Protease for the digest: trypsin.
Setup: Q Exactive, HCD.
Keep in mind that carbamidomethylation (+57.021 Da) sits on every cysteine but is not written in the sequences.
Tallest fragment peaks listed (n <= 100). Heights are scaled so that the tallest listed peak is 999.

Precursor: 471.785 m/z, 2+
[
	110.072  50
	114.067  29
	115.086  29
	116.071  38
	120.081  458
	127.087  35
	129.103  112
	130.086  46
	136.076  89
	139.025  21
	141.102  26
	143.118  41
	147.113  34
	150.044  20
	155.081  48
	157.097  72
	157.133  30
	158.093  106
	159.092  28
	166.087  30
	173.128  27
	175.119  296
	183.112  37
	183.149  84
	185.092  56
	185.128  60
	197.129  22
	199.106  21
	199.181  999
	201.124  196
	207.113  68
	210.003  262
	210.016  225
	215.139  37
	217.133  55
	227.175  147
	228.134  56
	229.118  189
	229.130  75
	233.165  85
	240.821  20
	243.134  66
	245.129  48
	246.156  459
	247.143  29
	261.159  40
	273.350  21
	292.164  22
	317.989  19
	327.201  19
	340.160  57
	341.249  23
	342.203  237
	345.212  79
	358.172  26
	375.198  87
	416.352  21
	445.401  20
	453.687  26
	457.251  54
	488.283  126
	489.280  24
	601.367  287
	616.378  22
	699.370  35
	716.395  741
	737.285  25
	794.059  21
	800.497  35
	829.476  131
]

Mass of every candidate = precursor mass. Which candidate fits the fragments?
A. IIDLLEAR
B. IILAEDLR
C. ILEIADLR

A

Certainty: confident, 99%
Peak labels:
ion	m/z
y1-17	158.093
y1	175.119
a2	199.181
int. ID-28	201.124
int. LE-28	215.139
b2	227.175
int. ID	229.118
y2-17	229.130
int. LE	243.134
y2	246.156
b3	342.203
y3-17	358.172
y3	375.198
y4	488.283
y5	601.367
y6-17	699.370
y6	716.395
y7	829.476